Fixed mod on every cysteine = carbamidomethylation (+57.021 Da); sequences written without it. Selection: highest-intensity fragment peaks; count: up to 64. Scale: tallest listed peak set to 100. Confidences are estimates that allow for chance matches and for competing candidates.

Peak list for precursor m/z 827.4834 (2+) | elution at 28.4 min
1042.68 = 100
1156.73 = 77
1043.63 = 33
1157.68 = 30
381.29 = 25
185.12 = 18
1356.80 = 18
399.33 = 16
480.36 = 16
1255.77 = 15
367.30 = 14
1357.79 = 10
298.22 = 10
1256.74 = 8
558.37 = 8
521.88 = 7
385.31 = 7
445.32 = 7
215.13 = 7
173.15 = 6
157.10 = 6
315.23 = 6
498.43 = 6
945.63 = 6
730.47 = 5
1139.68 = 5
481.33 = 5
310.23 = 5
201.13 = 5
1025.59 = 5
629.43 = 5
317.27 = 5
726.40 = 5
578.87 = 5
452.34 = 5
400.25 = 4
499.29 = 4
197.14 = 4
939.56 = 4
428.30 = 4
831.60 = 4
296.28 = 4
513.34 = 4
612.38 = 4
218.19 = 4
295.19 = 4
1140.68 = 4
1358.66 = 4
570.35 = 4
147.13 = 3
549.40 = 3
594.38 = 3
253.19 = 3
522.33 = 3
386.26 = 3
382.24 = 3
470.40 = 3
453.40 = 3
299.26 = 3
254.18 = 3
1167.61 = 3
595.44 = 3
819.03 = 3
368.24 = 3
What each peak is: 147.13 is y1 +K | 218.19 is y2 +A | 317.27 is y3 +V | 445.32 is y4 +Q | 558.37 is y5 +L | 629.43 is y6 +A | 730.47 is y7 +T | 831.60 is y8 +T | 945.63 is y9 +N | 1042.68 is y10 +P | 521.88 is y10 2+ | 1156.73 is y11 +N | 578.87 is y11 2+ | 1255.77 is y12 +V | 1356.80 is y13 +T | 185.12 is b2 +AL | 298.22 is b3 +I | 399.33 is b4 +T | 498.43 is b5 +V | 201.13 is y2-NH3 | 428.30 is y4-NH3 | 1139.68 is y11-NH3 | 381.29 is b4-H2O | 480.36 is b5-H2O | 594.38 is b6-H2O | 157.10 is a2 | 470.40 is a5 | 400.25 is b4 M+1 | 1043.63 is y10 M+1 | 1140.68 is y11-NH3 M+1 | 1157.68 is y11 M+1 | 1256.74 is y12 M+1 | 1357.79 is y13 M+1
First choice: ALITVNPNTTALQVAK - 99%
Modified residues: none
Formula: C73H128N20O23
Theoretical neutral mass: 1652.9461 Da
Precursor error: +3.7 ppm
Share of listed intensity explained: 78%
Bond coverage: 14 of 15
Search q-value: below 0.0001
Measured neutral mass: 1652.952 Da
Stretches of unproven order: A1-L2

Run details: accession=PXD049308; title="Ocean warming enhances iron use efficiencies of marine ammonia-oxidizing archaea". The sample was sourced from Nitrosopumilus maritimus SCM1. The study asks how growth temperature and iron availability interact to shape iron requirements and iron use efficiency in the marine ammonia-oxidizing archaeon Nitrosopumilus maritimus SCM1. Cultures were grown at 23, 27 and 32 °C under low-iron (250 nM) and high-iron (1.25 µM) conditions, and whole-cell proteomes were compared. Protease used: trypsin. The instrument in this experiment was Orbitrap Fusion. Fragment tolerance: 0.5 m/z.